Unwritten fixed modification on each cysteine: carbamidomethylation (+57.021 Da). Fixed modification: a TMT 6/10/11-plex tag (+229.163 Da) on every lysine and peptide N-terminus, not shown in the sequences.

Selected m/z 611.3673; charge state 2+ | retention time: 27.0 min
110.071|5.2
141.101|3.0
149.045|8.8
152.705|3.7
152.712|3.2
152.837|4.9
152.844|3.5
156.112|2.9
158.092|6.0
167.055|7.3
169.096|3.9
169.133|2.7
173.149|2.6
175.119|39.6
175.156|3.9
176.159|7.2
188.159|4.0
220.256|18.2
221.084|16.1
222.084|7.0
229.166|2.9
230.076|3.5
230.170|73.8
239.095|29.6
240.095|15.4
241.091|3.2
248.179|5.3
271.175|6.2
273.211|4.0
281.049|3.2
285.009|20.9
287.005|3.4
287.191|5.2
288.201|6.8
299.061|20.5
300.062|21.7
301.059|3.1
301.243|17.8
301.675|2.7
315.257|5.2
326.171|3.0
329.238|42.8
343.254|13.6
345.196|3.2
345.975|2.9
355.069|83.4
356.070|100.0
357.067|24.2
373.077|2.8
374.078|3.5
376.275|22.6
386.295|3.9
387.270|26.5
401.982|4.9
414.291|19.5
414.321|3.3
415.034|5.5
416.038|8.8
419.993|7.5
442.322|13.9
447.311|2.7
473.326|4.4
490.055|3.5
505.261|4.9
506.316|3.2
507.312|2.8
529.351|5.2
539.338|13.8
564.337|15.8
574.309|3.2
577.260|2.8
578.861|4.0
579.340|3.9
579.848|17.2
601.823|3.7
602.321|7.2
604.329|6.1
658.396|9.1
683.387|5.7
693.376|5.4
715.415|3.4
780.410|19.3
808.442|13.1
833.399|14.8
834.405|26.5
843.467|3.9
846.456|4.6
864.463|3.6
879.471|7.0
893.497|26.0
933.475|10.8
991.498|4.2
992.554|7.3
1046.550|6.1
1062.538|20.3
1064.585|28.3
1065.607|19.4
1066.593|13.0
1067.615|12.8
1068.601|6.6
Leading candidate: VISEGMK (0.99)
Elemental formula: C48[13C]8H98N10[15N]2O15S | Precursor error: -0.3 ppm | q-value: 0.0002 | Protein: TlpA family protein disulfide reductase (DQK91_14320, A0A6P1ZEX2) | Observed mass: 1220.720 Da | Order not fixed by the main ion series: none
Fragment matches:
376.275	y1
507.312	y2
564.337	y3
693.376	y4
780.410	y5
893.497	y6
329.238	b1
442.322	b2
529.351	b3
658.396	b4
715.415	b5
846.456	b6
301.243	a1
230.170	cleaved tag
Probable co-eluting peptide: GSMVNDVIR, charge 2, m/z 610.34; its peaks: y1 175.119, y2 288.201, y3 387.270, b3 505.261, b4 604.329, b6 833.399, y8 933.475

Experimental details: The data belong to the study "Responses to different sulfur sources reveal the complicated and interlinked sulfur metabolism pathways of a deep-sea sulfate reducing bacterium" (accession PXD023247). The sample was taken from Oceanidesulfovibrio marinus. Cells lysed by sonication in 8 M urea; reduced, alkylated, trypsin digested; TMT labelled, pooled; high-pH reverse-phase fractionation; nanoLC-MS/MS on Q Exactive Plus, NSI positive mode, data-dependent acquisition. The sample: run type: fraction series; strain: CS1; material: cells. The digesting enzyme was trypsin. Data were collected with HCD fragmentation on Q Exactive Plus.